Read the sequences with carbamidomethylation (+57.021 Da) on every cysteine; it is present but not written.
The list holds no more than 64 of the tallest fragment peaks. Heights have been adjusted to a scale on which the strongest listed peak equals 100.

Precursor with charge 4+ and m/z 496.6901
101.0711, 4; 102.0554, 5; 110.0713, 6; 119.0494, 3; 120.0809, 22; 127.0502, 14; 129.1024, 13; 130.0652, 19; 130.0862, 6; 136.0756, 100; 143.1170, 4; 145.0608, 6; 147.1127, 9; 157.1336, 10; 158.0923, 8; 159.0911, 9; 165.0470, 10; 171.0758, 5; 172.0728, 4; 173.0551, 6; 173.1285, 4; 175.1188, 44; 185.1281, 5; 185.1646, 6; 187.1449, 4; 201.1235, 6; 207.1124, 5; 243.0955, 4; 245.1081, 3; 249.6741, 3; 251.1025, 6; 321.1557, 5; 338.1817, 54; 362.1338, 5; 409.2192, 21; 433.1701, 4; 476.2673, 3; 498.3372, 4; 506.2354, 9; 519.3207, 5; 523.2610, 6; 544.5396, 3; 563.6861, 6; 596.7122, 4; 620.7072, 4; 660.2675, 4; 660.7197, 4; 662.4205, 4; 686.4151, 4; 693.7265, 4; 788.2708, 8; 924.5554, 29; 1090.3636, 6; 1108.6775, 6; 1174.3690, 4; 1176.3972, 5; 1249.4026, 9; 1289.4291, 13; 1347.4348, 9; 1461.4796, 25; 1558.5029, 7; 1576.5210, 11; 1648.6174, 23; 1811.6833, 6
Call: GDYPCWEAWSGNNAYR with a calcium ion in place of two protons (+37.947 Da); the site is not settled, 0.90
From protein: Crystallin, beta A1b (cryba1b, Q6DGY4); Protein's organism: Danio rerio
Peak labels:
| m/z | ion |
|---|---|
| 136.08 | immonium Y |
| 145.06 | a2 |
| 158.09 | y1-NH3 |
| 159.09 | immonium W |
| 172.07 | int(GN) |
| 173.06 | b2 |
| 175.12 | y1 |
| 321.16 | y2-NH3 |
| 338.18 | y2 |
| 409.22 | y3 |
| 433.17 | b4 |
| 506.24 | y4-NH3 |
| 523.26 | y4 |
| 1347.43 | b11 |
| 1461.48 | b12 |
| 1558.50 | b13-NH3 |
| 1648.62 | y13 |
| 1811.68 | y14 |

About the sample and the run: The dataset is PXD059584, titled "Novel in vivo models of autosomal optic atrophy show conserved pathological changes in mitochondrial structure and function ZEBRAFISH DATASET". In terms of species, the sample is from Danio rerio. Conditions of this sample: material: larval heads. The protein sample was treated with trypsin for digestion. Measured on Q Exactive. The peak lists were processed by MaxQuant, which moves fragments of known charge to their 1+ m/z.